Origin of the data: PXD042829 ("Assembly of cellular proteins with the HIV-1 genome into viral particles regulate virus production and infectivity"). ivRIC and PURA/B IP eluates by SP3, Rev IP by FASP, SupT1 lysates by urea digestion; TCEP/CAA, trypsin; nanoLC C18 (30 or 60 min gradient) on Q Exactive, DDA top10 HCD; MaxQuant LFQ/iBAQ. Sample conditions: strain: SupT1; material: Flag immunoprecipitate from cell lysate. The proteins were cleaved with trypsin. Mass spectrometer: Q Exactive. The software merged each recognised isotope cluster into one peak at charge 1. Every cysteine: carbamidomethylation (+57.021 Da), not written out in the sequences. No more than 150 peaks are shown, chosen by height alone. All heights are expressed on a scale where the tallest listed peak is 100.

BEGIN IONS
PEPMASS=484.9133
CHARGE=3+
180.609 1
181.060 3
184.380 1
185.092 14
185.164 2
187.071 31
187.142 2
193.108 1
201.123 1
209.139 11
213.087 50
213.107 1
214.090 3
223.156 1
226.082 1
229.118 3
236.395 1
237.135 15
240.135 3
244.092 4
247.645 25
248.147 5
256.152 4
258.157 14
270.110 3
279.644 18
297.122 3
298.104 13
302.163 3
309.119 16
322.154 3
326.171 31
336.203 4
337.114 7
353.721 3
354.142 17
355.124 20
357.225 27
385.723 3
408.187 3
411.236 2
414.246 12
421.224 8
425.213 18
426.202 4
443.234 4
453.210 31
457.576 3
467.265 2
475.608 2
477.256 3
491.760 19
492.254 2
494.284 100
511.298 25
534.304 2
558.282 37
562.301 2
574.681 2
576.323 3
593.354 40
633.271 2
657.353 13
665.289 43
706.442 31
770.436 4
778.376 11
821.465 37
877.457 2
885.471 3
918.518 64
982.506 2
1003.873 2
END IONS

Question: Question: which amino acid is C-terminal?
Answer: Arginine, R.

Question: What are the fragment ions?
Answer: 322.154 y2 +M(ox)R, 421.224 y3 +V, 558.282 y4 +H, 279.644 y4^2+, 657.353 y5 +V, 770.436 y6 +L, 385.723 y6^2+, 885.471 y7 +D, 443.234 y7^2+, 982.506 y8 +P, 491.760 y8^2+, 258.157 y2-64, 357.225 y3-64, 494.284 y4-64, 247.645 y4-64^2+, 593.354 y5-64, 353.721 y6-64^2+, 821.465 y7-64, 411.236 y7-64^2+, 918.518 y8-64, 297.122 b3-18, 298.104 b3-17, 354.142 b4-18, 355.124 b4-17, 453.210 b5-18, 665.289 b7-18, 778.376 b8-18, 877.457 b9-18, 226.082 internal-GEG-18, 244.092 internal-GEG, 326.171 internal-PDL, 336.203 internal-VHV, 562.301 internal-PDLVH, 248.147 y4-64^2+ isotope

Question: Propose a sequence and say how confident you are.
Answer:
1. QGEGVPDLVHVM(ox)R (99%)

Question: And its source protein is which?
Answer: Protein phosphatase 1A (PPM1A, P35813), residues 323 to 335.